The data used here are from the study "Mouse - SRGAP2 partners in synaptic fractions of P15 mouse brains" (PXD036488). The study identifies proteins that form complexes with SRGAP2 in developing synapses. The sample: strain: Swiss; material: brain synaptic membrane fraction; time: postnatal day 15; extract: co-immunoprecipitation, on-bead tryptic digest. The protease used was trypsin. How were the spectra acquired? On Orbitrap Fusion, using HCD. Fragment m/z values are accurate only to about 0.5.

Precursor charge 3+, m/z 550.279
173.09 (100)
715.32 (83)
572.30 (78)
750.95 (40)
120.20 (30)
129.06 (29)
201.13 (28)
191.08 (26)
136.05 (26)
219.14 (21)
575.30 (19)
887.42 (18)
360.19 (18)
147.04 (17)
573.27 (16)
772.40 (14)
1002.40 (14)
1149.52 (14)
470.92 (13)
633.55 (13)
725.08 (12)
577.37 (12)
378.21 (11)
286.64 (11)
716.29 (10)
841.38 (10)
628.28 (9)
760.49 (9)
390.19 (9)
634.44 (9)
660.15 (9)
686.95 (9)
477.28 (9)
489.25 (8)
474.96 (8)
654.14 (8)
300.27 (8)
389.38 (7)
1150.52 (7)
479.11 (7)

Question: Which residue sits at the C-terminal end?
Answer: Arginine (R)

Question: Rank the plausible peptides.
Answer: SLEGIFDDTVPDGKR, probability 99%

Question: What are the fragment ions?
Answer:
- y3, 360.19
- y5, 572.30
- y5^2+, 286.64
- y7, 772.40
- y8, 887.42
- y9, 1002.40
- y10, 1149.52
- y10^2+, 575.30
- y12^2+, 660.15
- y13^2+, 725.08
- b2, 201.13
- a2, 173.09
- y5 iso1, 573.27
- y10 iso1, 1150.52